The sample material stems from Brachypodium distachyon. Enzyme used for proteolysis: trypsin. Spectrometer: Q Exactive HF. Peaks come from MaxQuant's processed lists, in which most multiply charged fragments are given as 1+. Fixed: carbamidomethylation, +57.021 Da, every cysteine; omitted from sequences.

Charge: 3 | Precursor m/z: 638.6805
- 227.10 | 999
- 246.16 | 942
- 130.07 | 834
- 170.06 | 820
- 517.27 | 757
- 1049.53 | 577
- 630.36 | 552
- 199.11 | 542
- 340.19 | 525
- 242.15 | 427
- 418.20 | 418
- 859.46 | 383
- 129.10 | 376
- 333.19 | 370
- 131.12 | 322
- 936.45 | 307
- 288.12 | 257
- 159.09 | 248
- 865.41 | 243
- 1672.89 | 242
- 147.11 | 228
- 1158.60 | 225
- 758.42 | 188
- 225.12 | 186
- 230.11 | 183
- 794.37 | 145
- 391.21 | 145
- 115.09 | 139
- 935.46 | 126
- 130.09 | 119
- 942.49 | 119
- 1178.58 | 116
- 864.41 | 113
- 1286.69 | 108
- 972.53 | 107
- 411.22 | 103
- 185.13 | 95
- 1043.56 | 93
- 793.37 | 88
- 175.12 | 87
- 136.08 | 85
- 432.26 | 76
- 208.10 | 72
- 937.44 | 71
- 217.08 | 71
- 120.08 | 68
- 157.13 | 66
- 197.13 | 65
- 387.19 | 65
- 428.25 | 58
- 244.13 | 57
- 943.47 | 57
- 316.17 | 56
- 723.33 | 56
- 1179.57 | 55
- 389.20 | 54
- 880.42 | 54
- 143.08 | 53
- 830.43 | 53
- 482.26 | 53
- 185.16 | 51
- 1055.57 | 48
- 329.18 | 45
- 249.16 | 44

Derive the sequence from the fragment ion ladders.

For precursor m/z 638.6805 and charge 3+: neutral mass 1913.020 Da.

From the C-terminus, the y series, with water plus one proton (19.018) as its origin:
y1 175.12: +156.10 = R
y2 246.16: +71.04 = A
y4 418.20: +172.04 = a gap (could be D + G, in either order)
y5 517.27: +99.07 = V
y6 630.36: +113.09 = L/I
y7 758.42: +128.06 = Q
y8 859.46: +101.04 = T
y9 972.53: +113.07 = L/I
y10 1043.56: +71.03 = A
y11 1158.60: +115.04 = D
y12 1286.69: +128.09 = K
MH+ - last y ion: 627.34 = an unresolved gap

For the b series, read from the N-terminus and start from a proton (1.007):
b2 242.15: +241.14 = a gap (could be L/I + Q, in either order)
b3 329.18: +87.03 = S
b ion 942.49: +613.31 = an unresolved gap
b ion 1055.57: +113.08 = L/I

Given the precursor mass, the b ion at 329.18 and the y ion at 1286.69 break bonds that are 299.16 apart: a gap (could be L/I + W, in either order)

These steps get as far as {241.14}S{299.16}KDALTQLV{172.04}AR, leaving the gaps open. Read L as L or I.

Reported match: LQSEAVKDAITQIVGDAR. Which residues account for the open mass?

241.14: LQ, 241.143 by calculation
299.16: EAV, 299.148 by calculation
172.04: GD, 172.048 by calculation
The peptide's calculated mass is 1913.022 Da.

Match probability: 0.99
Fragment annotation: y(1) (175.12), y(2) (246.16), y(4) (418.20), y(5) (517.27), y(6) (630.36), y(7) (758.42), y(8) (859.46), y(9) (972.53), y(10) (1043.56), y(11) (1158.60), y(12) (1286.69), y(16) (1672.89), b(2) (242.15), b(3) (329.18), b(9) (942.49), b(10) (1055.57), b(2)-NH3 (225.12), int SEA (288.12), int SEAV (387.19), int EAVK (428.25)